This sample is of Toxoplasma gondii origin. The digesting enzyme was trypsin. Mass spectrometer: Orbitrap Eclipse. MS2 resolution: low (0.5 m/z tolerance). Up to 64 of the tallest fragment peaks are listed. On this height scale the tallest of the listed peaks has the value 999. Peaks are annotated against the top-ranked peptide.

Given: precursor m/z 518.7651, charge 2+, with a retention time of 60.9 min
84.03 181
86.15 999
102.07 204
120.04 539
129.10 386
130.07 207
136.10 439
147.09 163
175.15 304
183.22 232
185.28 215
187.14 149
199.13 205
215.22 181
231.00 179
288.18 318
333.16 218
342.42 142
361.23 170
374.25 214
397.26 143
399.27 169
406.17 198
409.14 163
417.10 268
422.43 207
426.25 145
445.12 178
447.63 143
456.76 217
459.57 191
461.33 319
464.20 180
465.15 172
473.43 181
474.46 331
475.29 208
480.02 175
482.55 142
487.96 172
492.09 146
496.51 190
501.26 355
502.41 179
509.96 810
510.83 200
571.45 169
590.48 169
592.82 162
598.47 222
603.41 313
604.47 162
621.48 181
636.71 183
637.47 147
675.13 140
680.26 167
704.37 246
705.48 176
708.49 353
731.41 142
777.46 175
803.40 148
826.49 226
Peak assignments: 175.15 [y1 +R], 288.18 [y2 +I], 474.46 [y3 +W], 603.41 [y4 +E], 704.37 [y5 +T], 426.25 [y6++ +F], 333.16 [b3 +QGF], 731.41 [b6-H2O], 509.96 [prec-H2O++], 86.15 [L/I immonium], 120.04 [F immonium], 604.47 [y4 isotope]
Match: QGFTEWIR (0.98)
PTMs: none
Error: +1.8 ppm
Explained intensity: 30%
Cleavages seen: 6 of 7
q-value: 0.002
Precursor neutral mass: 1035.516 Da
Residues whose order the peaks leave open: Q1-G2